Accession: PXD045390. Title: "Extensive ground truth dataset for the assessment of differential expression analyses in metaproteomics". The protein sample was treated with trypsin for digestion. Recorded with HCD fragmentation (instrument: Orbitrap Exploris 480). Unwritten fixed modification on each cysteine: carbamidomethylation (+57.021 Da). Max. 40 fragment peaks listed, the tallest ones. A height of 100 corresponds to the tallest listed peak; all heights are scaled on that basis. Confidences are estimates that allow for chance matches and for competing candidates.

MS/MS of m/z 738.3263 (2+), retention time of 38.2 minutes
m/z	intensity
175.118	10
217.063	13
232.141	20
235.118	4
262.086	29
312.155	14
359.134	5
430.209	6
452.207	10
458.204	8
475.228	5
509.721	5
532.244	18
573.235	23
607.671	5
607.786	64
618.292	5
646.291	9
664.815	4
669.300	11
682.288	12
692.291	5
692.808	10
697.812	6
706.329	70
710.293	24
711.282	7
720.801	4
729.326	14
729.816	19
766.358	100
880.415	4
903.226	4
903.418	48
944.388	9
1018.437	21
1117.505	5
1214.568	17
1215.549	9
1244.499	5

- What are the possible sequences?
  * M(+15.99)NPVDHPHGGGEGR (99%)

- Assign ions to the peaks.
  175.12 y1
232.14 y2
235.12 HP internal
262.09 b2
312.16 PVD internal
359.13 b3
430.21 a4
452.21 y9^2
458.20 b4
475.23 y5
509.72 y10^2
532.24 y6
573.24 b5
607.79 y12^2
646.29 b6-CH4SO
664.82 y13^2
669.30 y7
692.29 b6-H2O
706.33 prec-CH4SO^2
710.29 b6
729.33 prec-H2O^2
729.82 prec-NH3^2
766.36 y8
903.42 y9
944.39 b8
1018.44 y10
1117.51 y11
1214.57 y12
1244.50 b12

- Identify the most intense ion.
  The peak at m/z 766.358 comes from y8, that is, the last 8 residues (PHGGGEGR), charge 1+.

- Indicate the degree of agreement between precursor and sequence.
  With a calculated m/z of 738.3259, the error comes to +0.6 ppm.